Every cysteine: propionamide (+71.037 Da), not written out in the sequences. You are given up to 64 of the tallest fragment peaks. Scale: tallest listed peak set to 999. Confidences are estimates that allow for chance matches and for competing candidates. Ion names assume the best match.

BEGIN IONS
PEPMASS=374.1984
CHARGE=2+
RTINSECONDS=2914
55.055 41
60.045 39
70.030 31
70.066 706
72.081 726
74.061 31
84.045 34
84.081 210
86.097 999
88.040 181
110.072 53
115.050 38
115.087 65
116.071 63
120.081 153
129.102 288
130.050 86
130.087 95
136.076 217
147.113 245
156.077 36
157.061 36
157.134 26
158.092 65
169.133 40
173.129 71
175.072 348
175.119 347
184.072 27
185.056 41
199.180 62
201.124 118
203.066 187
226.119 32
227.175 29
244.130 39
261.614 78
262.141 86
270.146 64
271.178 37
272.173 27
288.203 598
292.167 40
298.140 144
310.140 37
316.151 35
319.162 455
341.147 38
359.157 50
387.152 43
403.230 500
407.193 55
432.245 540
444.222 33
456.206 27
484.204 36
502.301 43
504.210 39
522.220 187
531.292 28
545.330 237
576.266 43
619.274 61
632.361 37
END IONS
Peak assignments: 60.045 is immonium S, 84.081 is immonium K-NH3, 86.097 is immonium L/I, 88.040 is a1, 129.102 is y1-H2O, 130.087 is y1-NH3, 147.113 is y1, 175.072 is a2, 185.056 is b2-H2O, 203.066 is b2, 244.130 is y2-H2O, 262.141 is y2, 298.140 is b3-H2O, 316.151 is b3, 319.162 is y3, 432.245 is y4, 545.330 is y5, 632.361 is y6
Match: DSLLGDK
Confidence: confident
PTMs: none
Elemental formula: C31H54N8O13
Calculated monoisotopic mass: 746.3810 Da
Bond coverage: 6 of 6
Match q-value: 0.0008
Precursor neutral mass: 746.382 Da

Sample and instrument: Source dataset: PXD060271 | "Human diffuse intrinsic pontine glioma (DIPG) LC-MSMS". Source species: Homo sapiens. Digested with trypsin. Which instrument and fragmentation? Q Exactive HF and HCD.